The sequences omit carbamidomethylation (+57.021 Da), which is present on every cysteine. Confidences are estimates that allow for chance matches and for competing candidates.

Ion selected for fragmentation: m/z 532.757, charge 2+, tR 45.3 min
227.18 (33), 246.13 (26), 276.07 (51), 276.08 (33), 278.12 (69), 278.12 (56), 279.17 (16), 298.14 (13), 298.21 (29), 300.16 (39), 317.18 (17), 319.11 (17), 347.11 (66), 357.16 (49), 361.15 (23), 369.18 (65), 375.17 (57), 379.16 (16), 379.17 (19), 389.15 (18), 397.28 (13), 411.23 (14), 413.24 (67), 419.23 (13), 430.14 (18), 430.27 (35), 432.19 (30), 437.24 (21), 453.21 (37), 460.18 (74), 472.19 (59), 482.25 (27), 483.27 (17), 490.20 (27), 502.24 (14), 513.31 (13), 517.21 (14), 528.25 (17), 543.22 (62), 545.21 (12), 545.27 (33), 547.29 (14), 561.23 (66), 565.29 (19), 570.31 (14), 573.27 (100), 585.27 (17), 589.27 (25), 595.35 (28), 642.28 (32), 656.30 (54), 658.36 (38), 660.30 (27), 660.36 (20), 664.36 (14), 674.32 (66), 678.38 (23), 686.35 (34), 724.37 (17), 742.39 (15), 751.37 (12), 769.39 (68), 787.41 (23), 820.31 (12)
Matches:
#1 LLADCITVC, 98%
Modified residues: only the fixed ones; Matched intensity: 36%; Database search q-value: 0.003; Order taken from the database: V8-C9
Fragment annotation:
y2 +VC: 278.12
y3 +T: 379.16
b2 +LL: 227.18
b3 +A: 298.21
b4 +D: 413.24
b5 +C: 573.27
b6 +I: 686.35
b7 +T: 787.41
y3-H2O: 361.15
b7-H2O: 769.39
a5: 545.27
a6: 658.36
LAD internal: 300.16
CIT internal: 375.17
DCI internal: 389.15
LADC internal: 460.18
DCIT internal: 490.20

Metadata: The enzyme used for digestion was trypsin. Instrument used: timsTOF Pro.